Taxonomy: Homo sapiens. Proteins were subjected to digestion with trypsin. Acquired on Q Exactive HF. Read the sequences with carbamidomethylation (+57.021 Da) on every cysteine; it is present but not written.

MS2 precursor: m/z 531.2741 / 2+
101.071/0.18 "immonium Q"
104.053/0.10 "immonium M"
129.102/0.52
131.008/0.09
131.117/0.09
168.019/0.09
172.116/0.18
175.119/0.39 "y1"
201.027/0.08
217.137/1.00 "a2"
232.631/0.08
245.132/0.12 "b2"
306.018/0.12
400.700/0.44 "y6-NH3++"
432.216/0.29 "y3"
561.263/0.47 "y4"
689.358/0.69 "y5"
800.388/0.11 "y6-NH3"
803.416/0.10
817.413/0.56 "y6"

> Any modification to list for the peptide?
No, none.

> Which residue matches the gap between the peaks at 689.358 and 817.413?
Gap: 128.055 | Match: glutamine (Q) | Residue mass: 128.059

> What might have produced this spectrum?
MLQKEQER
Match confidence: firm, 99%

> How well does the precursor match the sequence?
Since the calculated m/z is 531.2740, the error works out to +0.1 ppm.

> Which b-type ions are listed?
b2.

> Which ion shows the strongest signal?
The peak at m/z 217.137 is the ion a2, which here means the first 2 residues (ML), charge 1+, minus CO.